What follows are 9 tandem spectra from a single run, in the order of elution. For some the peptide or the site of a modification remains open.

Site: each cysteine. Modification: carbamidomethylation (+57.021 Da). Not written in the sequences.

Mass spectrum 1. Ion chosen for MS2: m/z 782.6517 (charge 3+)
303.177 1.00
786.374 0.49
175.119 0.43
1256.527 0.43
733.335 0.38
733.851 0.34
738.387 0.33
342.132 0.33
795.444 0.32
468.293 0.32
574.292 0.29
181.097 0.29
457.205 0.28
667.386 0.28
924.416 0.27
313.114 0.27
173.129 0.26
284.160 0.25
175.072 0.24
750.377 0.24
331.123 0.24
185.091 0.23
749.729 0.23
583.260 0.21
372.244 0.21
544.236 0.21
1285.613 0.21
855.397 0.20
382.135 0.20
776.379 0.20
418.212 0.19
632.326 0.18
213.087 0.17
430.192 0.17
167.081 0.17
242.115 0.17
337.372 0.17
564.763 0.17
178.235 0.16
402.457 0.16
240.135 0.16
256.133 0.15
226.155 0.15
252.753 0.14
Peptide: SSSSVSPSSNAPGSCS[Phospho]PDGVDQR picked at isotope +1 (prob. 90%)
Assignments: {"b2": 175.072, "y1": 175.119, "internal PGS": 242.115, "internal VSP": 284.160, "y2": 303.177, "b4-H2O": 331.123, "y3": 418.212, "b5-H2O": 430.192, "internal PSSNA": 457.205, "y5": 574.292, "y7": 786.374, "y8-H3PO4": 855.397, "y12-H3PO4": 1256.527}

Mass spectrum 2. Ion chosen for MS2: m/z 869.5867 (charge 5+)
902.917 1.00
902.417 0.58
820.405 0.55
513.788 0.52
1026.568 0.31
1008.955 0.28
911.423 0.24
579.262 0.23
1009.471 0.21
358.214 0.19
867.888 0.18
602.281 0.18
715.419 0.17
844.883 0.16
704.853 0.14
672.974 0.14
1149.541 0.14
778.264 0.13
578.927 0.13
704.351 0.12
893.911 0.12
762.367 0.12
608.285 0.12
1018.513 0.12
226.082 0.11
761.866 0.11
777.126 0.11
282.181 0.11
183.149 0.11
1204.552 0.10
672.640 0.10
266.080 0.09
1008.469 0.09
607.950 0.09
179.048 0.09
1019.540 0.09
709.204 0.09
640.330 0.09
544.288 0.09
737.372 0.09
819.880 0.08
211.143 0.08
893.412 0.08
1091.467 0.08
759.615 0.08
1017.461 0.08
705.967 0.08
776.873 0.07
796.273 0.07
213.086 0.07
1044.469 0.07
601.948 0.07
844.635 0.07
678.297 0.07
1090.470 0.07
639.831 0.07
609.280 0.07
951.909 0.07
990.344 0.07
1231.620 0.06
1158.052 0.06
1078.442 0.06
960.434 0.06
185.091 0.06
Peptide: APSDDGSLKS[Phospho]SS[Phospho]PTSHWKPLAPDPSDDEHDPVDSISRPR picked at isotope +1 (prob. 5%); else APS[Phospho]DDGSLKSSS[Phospho]PTSHWKPLAPDPSDDEHDPVDSISRPR picked at isotope +1 (prob. 5%); else APSDDGS[Phospho]LKSSS[Phospho]PTSHWKPLAPDPSDDEHDPVDSISRPR picked at isotope +1 (prob. 5%); else APSDDGSLKSS[Phospho]S[Phospho]PTSHWKPLAPDPSDDEHDPVDSISRPR picked at isotope +1 (prob. 5%)
The peaks do not settle the modification site.
Assignments for the first candidate: {"internal PL-CO": 183.149, "internal PS": 185.091, "internal PL": 211.143, "internal PD": 213.086, "internal PLA": 282.181, "y6++": 358.214, "y9++": 513.788, "y16+++": 607.950, "y16+++ iso1": 608.285, "internal PTSHW": 609.280, "y11++": 639.831, "y11++ iso1": 640.330, "y12++": 704.351, "y12++ iso1": 704.853, "y6": 715.419, "internal PTSHWK": 737.372, "y13++": 761.866, "y13++ iso1": 762.367, "y16-H2O++": 902.417, "y16-H2O++ iso1": 902.917, "y16++": 911.423, "y18-NH3++": 1008.955, "y18++": 1017.461, "y9": 1026.568, "y19-NH3++": 1044.469, "y21-NH3++": 1149.541, "y21++": 1158.052}

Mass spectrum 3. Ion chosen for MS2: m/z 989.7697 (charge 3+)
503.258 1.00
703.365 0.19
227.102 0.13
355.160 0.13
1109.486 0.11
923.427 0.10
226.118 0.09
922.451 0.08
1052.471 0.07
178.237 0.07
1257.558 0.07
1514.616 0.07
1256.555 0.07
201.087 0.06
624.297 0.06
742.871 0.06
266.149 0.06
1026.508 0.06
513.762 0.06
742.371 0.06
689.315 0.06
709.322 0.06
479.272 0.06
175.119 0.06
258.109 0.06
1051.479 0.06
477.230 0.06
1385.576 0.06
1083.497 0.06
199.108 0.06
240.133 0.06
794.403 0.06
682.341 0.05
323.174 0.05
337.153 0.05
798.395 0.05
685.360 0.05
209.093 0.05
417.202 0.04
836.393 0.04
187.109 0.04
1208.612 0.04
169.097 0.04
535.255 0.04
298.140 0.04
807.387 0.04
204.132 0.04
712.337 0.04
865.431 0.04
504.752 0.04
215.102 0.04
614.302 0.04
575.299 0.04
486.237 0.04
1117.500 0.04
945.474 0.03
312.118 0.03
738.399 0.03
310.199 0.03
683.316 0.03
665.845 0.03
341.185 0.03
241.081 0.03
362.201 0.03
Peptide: GS[Phospho]PVRHSPPELSQEEFGESFADPGSSR picked at isotope +1 (prob. 70%); else GSPVRHS[Phospho]PPELSQEEFGESFADPGSSR picked at isotope +1 (prob. 25%)
The peaks do not settle the modification site.
Assignments for the first candidate: {"y1": 175.119, "internal PE-CO": 199.108, "internal PE-H2O": 209.093, "internal PE": 227.102, "internal QE": 258.109, "b4-H3PO4": 323.174, "b5-H3PO4": 479.272, "y5-NH3": 486.237, "y5": 503.258, "b10-H3PO4++": 513.762, "y7": 689.315, "b7-H3PO4": 703.365, "b14-H3PO4++": 742.371, "b14-H3PO4++ iso1": 742.871, "y8": 836.393, "y9": 923.427, "b10-H3PO4": 1026.508, "y10": 1052.471, "y20++": 1083.497, "y11": 1109.486, "y12": 1256.555, "y12 iso1": 1257.558, "y13": 1385.576, "y14": 1514.616}

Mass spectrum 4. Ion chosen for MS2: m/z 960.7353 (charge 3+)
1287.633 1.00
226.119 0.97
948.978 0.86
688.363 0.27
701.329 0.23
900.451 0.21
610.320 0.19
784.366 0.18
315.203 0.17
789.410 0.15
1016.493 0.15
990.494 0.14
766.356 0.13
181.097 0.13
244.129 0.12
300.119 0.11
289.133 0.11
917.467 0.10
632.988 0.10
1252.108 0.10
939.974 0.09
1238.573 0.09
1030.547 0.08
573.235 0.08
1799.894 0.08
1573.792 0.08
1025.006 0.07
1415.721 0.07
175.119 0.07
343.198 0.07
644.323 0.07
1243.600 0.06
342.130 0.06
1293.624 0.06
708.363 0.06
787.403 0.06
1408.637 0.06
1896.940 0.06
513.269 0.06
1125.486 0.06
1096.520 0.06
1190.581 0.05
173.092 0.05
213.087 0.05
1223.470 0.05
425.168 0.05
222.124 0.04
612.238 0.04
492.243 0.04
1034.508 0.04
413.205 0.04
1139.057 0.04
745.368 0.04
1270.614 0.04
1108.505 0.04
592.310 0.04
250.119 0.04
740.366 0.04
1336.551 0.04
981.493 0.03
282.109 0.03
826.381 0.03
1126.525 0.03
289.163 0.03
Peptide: T[Phospho]PEDIS[Phospho]T[Phospho]PPEGTKPCLQTPVTSER (prob. 95%)
Assignments: {"y1": 175.119, "b2-H3PO4": 181.097, "internal PED": 342.130, "internal LQT": 343.198, "b4-H3PO4": 425.168, "y4": 492.243, "internal PEGTK": 513.269, "internal PPEGTK": 610.320, "y11++": 644.323, "y6": 688.363, "y12++": 708.363, "y14++": 787.403, "y7": 789.410, "y16++": 900.451, "y8": 917.467, "y17-H2O++": 939.974, "y17++": 948.978, "y18-H3PO4++": 990.494, "y9": 1030.547, "y10": 1190.581, "y11-NH3": 1270.614, "y11": 1287.633, "y12": 1415.721, "y14": 1573.792, "y16": 1799.894, "y17": 1896.940}

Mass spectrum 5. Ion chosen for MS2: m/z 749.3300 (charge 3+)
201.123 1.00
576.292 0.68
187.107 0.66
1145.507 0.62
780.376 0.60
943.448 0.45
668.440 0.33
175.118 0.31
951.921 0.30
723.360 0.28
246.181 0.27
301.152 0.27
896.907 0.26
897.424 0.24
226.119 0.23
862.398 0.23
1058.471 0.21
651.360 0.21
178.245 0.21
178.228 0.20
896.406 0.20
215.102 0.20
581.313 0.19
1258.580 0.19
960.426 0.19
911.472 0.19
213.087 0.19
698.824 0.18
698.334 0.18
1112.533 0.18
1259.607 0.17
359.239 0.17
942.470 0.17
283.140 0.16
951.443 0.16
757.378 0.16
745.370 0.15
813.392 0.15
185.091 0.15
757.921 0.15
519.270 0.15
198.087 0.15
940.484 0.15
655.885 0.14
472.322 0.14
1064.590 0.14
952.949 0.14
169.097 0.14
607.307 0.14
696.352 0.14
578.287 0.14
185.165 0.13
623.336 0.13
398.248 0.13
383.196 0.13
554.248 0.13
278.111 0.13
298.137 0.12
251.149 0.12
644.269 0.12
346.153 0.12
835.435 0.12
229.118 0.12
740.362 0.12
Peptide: DLQS[Phospho]PTEHISDYGFGGVMGR (prob. 90%); else DLQSPT[Phospho]EHISDYGFGGVMGR (prob. 5%)
The peaks do not settle the modification site.
Assignments for the first candidate: {"y1": 175.118, "a2": 201.123, "b2": 229.118, "y3-NH3": 346.153, "y5": 519.270, "y6": 576.292, "y13++": 698.334, "y7": 723.360, "y8": 780.376, "y17-H3PO4++": 896.406, "y17-H3PO4++ iso1": 896.907, "y9": 943.448, "y18-H3PO4++": 960.426, "y10": 1058.471, "y11": 1145.507, "y12": 1258.580}

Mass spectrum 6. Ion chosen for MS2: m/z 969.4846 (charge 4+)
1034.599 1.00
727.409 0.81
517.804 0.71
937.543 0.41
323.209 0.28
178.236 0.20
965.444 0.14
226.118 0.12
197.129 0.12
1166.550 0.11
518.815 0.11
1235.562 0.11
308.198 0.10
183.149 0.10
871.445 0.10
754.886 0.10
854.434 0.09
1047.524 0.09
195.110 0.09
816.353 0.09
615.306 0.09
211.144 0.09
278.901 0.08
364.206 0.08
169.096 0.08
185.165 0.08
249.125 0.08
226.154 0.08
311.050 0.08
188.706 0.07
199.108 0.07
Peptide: FTSSQTQS[Phospho]PTPPKPPSPSFELGLSNFPPLPGAAGNLK picked at isotope +1 (prob. 15%); else FTSSQTQSPTPPKPPS[Phospho]PSFELGLSNFPPLPGAAGNLK picked at isotope +1 (prob. 15%); else FTSSQTQSPT[Phospho]PPKPPSPSFELGLSNFPPLPGAAGNLK picked at isotope +1 (prob. 10%)
The peaks do not settle the modification site.
Assignments for the first candidate: {"internal PL-CO": 183.149, "internal PT": 199.108, "internal PL": 211.144, "internal PGA": 226.118, "internal PK": 226.154, "b2": 249.125, "internal PPL": 308.198, "internal PPK": 323.209, "y8++": 364.206, "y11++": 517.804, "y8": 727.409, "y10": 937.543, "y11": 1034.599}

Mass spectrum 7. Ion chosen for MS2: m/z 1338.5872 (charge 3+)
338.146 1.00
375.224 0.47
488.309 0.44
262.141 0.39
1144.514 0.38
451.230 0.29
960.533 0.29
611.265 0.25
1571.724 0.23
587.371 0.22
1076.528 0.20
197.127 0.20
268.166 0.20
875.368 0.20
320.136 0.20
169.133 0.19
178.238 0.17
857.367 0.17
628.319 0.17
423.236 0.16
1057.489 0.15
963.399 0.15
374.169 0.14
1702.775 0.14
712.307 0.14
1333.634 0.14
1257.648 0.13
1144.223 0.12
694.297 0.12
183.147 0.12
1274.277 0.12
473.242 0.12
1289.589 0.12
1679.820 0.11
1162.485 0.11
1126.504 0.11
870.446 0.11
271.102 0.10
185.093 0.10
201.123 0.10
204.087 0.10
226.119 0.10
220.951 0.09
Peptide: AEHICTYSLS[Phospho]PSELPVASVEKDS[Phospho]PES[Phospho]PFEVIIDK (prob. 40%); else AEHICTYS[Phospho]LSPSELPVASVEKDS[Phospho]PES[Phospho]PFEVIIDK (prob. 10%); else AEHICTYSLS[Phospho]PSELPVAS[Phospho]VEKDSPES[Phospho]PFEVIIDK (prob. 10%); else AEHICTYSLS[Phospho]PS[Phospho]ELPVASVEKDSPES[Phospho]PFEVIIDK (prob. 10%)
The peaks do not settle the modification site.
Assignments for the first candidate: {"internal PV-CO": 169.133, "internal PS": 185.093, "internal PV": 197.127, "internal SL": 201.123, "b4++": 226.119, "y2": 262.141, "internal PVA": 268.166, "b3-H2O": 320.136, "b3": 338.146, "internal PFE": 374.169, "y3": 375.224, "y7-H2O++": 423.236, "b4": 451.230, "internal PFEV": 473.242, "y4": 488.309, "y5": 587.371, "b5": 611.265, "b6-H2O": 694.297, "b6": 712.307, "b7-H2O": 857.367, "b7": 875.368, "y8": 960.533, "b9-H2O": 1057.489, "b10-H3PO4": 1144.514}

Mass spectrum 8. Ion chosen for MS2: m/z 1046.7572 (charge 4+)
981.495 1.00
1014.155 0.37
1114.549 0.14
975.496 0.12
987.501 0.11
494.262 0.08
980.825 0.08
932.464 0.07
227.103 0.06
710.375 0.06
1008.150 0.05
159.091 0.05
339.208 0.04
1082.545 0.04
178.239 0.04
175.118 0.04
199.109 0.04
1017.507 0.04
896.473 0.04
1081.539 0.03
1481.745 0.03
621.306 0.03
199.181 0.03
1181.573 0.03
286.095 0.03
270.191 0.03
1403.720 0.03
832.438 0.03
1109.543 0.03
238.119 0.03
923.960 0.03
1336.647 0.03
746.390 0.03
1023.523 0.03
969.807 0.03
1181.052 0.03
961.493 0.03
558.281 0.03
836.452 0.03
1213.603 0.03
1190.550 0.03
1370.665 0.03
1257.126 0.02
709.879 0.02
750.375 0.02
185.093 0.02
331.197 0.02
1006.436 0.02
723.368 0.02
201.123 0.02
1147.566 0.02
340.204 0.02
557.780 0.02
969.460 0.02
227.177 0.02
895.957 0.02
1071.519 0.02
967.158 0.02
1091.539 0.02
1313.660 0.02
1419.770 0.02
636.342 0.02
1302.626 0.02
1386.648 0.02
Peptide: LLPEPLQASLWS[Phospho]PSAVCGMTTPPTSPGNVPADLSHPYSK picked at isotope +1 (prob. 30%); else LLPEPLQASLWSPSAVCGMTT[Phospho]PPTSPGNVPADLSHPYSK picked at isotope +1 (prob. 10%); else LLPEPLQAS[Phospho]LWSPSAVCGMTTPPTSPGNVPADLSHPYSK picked at isotope +1 (prob. 5%); else LLPEPLQASLWSPS[Phospho]AVCGMTTPPTSPGNVPADLSHPYSK picked at isotope +1 (prob. 5%)
The peaks do not settle the modification site.
Assignments for the first candidate: {"immonium W": 159.091, "y3++": 199.109, "a2": 199.181, "b2": 227.177, "y4": 494.262, "y10++": 557.780, "y10++ iso1": 558.281, "y18-NH3++": 923.960, "y18++": 932.464, "y9": 1017.507, "y10": 1114.549, "y11": 1213.603, "y14": 1481.745}

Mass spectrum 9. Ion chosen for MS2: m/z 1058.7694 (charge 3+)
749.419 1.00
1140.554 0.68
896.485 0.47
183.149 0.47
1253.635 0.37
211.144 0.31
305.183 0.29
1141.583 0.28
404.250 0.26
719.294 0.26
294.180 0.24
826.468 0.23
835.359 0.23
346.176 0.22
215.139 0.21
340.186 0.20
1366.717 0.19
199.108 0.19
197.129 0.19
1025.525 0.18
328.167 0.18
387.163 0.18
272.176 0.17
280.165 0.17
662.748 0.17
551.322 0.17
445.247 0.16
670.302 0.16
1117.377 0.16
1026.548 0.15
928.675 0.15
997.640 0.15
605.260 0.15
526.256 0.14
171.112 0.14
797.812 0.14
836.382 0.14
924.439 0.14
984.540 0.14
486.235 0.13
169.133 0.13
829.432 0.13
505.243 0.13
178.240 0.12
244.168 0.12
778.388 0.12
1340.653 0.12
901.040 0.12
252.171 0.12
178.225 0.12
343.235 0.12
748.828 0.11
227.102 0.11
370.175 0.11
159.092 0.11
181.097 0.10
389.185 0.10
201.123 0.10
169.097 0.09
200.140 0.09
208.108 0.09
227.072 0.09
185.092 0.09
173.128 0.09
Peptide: MKESET[Phospho]FS[Phospho]DSS[Phospho]PIEIIDEFPTFVSAK (prob. 40%); else MKESET[Phospho]FSDS[Phospho]S[Phospho]PIEIIDEFPTFVSAK (prob. 25%); else MKESETFS[Phospho]DS[Phospho]S[Phospho]PIEIIDEFPTFVSAK (prob. 10%); else MKESET[Phospho]FS[Phospho]DS[Phospho]SPIEIIDEFPTFVSAK (prob. 10%)
The peaks do not settle the modification site.
Assignments for the first candidate: {"y2-H2O": 200.140, "y2-NH3": 201.123, "y3": 305.183, "internal FPT-H2O": 328.167, "internal PIE": 340.186, "internal FPT": 346.176, "b3": 389.185, "y4": 404.250, "internal PTFV": 445.247, "y5": 551.322, "b5": 605.260, "y7": 749.419, "b7-H3PO4": 835.359, "y8": 896.485, "y9": 1025.525, "b9-H3PO4": 1117.377, "y10": 1140.554, "y11": 1253.635, "y12": 1366.717}

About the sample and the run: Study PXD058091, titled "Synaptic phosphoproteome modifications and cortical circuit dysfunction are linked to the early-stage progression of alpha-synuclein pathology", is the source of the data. The sample material stems from Mus musculus. Mice were injected in the cortex or striatum with mouse alpha-synuclein preformed fibrils (PFFs) or monomeric alpha-synuclein as control to model early synucleinopathy. Phosphoproteomics of sensorimotor cortex homogenates 3 months post-injection compares PFF- versus monomer-injected animals for each injection site. Recorded for this sample: strain: C57; material: sensorimotor cortex homogenate; treatment: alpha-synuclein preformed fibrils; time: 3 months post-injection; extract: phosphopeptide enrichment (PolyMAC). Protease used: trypsin. Spectra were recorded on Orbitrap Fusion Lumos using HCD fragmentation.